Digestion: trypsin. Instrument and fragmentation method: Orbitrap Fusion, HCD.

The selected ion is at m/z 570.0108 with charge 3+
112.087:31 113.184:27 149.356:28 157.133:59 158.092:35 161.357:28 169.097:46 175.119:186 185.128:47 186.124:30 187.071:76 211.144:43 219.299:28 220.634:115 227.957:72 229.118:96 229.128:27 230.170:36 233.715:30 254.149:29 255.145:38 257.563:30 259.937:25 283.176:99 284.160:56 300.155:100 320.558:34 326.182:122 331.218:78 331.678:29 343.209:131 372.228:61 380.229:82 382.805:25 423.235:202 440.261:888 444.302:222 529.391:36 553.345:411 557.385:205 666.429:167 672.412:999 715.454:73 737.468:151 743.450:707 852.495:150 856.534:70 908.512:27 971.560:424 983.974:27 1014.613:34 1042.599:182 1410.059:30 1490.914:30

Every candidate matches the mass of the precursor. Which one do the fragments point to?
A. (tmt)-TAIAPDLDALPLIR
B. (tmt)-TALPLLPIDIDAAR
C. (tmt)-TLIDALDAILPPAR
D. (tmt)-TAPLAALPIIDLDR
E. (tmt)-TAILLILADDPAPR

Choose C, (tmt)-TLIDALDAILPPAR.

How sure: very high
Fragment annotation:
m/z 175.119: y1
m/z 343.209: y3
m/z 440.261: y4
m/z 220.634: y4++
m/z 553.345: y5
m/z 666.429: y6
m/z 737.468: y7
m/z 852.495: y8
m/z 331.218: b1
m/z 444.302: b2
m/z 557.385: b3
m/z 672.412: b4
m/z 743.450: b5
m/z 856.534: b6
m/z 971.560: b7
m/z 1042.599: b8
m/z 158.092: y1-NH3
m/z 229.128: y2-NH3
m/z 326.182: y3-NH3
m/z 423.235: y4-NH3
m/z 529.391: a3
m/z 715.454: a5
m/z 157.133: int AL-CO
m/z 169.097: int PA
m/z 185.128: int AL
m/z 187.071: int DA
m/z 211.144: int LP
m/z 229.118: int ID
m/z 300.155: int IDA
m/z 112.087: immonium R-NH3
m/z 230.170: whole tag